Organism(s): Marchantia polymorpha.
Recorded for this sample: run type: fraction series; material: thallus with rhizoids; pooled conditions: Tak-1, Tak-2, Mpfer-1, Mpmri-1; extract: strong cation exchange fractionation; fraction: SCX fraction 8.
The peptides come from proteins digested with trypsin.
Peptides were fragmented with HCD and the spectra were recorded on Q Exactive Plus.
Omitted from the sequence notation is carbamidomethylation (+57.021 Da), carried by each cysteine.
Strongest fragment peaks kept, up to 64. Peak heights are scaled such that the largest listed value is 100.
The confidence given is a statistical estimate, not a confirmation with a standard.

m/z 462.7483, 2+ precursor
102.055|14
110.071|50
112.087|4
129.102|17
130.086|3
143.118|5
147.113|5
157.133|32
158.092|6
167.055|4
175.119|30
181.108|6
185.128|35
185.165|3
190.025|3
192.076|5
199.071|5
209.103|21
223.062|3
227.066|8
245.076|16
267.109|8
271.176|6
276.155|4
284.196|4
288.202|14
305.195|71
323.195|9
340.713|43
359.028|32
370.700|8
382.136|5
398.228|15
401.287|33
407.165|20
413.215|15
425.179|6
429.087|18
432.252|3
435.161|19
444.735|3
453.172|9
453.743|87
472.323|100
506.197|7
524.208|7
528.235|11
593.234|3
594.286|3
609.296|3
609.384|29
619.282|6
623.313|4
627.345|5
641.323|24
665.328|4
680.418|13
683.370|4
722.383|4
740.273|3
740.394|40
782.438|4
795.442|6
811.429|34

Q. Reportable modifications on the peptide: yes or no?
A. None.

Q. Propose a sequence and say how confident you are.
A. EDAHAIIR (almost certain, 99%)

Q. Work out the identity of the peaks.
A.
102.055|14 a(1)
110.071|50 H immonium
112.087|4 R-NH3 immonium
129.102|17 ?
130.086|3 ?
143.118|5 ?
147.113|5 ?
157.133|32 ?
158.092|6 y(1)-NH3
167.055|4 ?
175.119|30 y(1)
181.108|6 int AH-CO
185.128|35 ?
185.165|3 ?
190.025|3 ?
192.076|5 ?
199.071|5 ?
209.103|21 int AH
223.062|3 ?
227.066|8 b(2)-H2O
245.076|16 b(2)
267.109|8 ?
271.176|6 y(2)-NH3
276.155|4 ?
284.196|4 ?
288.202|14 y(2)
305.195|71 y(5)²⁺
323.195|9 ?
340.713|43 y(6)²⁺
359.028|32 ?
370.700|8 ?
382.136|5 ?
398.228|15 y(7)²⁺
401.287|33 y(3)
407.165|20 ?
413.215|15 ?
425.179|6 a(4)
429.087|18 ?
432.252|3 ?
435.161|19 b(4)-H2O
444.735|3 ?
453.172|9 b(4)
453.743|87 parent-H2O²⁺
472.323|100 y(4)
506.197|7 b(5)-H2O
524.208|7 b(5)
528.235|11 ?
593.234|3 ?
594.286|3 ?
609.296|3 ?
609.384|29 y(5)
619.282|6 b(6)-H2O
623.313|4 ?
627.345|5 ?
641.323|24 ?
665.328|4 ?
680.418|13 y(6)
683.370|4 ?
722.383|4 ?
740.273|3 ?
740.394|40 ?
782.438|4 ?
795.442|6 y(7)
811.429|34 ?
Likely interfering peptide: IAVIDHEK, charge 2, m/z 462.76; its peaks: 147.113 (y(1)), 185.128 (b(2)), 276.155 (y(2)), 284.196 (b(3)), 413.215 (y(3)), 641.323 (y(5)), 740.394 (y(6)), 811.429 (y(7))